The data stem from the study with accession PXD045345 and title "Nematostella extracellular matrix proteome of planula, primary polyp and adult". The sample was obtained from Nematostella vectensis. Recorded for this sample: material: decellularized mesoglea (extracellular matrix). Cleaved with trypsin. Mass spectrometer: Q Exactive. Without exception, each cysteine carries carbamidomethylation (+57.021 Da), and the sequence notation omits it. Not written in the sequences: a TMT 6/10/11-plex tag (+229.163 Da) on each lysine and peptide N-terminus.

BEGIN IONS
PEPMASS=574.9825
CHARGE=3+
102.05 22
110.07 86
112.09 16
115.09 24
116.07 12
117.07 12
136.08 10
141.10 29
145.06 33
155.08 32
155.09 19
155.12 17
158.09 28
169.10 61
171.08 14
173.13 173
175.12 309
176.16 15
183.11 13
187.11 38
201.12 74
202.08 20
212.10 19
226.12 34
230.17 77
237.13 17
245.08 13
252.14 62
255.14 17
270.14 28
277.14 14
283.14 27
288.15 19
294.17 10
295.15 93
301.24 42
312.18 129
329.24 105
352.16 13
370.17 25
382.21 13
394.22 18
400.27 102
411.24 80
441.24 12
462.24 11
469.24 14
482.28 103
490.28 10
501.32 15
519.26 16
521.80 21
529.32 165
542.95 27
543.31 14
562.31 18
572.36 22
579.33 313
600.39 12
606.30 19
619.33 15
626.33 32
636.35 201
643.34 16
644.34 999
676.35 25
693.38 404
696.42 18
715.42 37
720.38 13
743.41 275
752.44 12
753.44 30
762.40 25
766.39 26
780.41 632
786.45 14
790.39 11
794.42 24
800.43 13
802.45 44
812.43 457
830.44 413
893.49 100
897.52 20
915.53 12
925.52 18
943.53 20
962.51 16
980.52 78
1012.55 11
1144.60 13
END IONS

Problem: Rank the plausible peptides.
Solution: {"VAEDVSLSGGPAVHR": "almost certain"}

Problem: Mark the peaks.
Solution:
mz,ion
102.05,imm. E
110.07,imm. H
112.09,imm. R-NH3
117.07,SG-CO internal
141.10,PA-CO internal
145.06,SG internal
155.08,GP internal
158.09,y1-NH3
169.10,PA internal
173.13,SL-CO internal
175.12,y1
183.11,SL-H2O internal
187.11,VS internal
201.12,SL internal
202.08,SGG internal
212.10,GGP internal
226.12,GPA internal
230.17,tag ion
237.13,VH internal
245.08,ED internal
270.14,SLS-H2O internal
283.14,GGPA internal
288.15,SLS internal
294.17,y2-H2O
295.15,y2-NH3
301.24,a1
312.18,y2
329.24,b1
394.22,y3-NH3
400.27,b2
411.24,y3
482.28,y4
501.32,a3
529.32,b3
562.31,y5-NH3
579.33,y5
619.33,y6-NH3
626.33,b4-H2O
636.35,y6
644.34,b4
676.35,y7-NH3
693.38,y7
715.42,a5
743.41,b5
762.40,y8-H2O
780.41,y8
802.45,a6
812.43,b6-H2O
830.44,b6
893.49,y9
915.53,a7
925.52,b7-H2O
943.53,b7
962.51,y10-H2O
980.52,y10
1012.55,b8-H2O
1144.60,b10

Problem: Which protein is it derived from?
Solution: Uncharacterized protein (NEMVEDRAFT_v1g167428, A7S7M3), residues 102 to 116.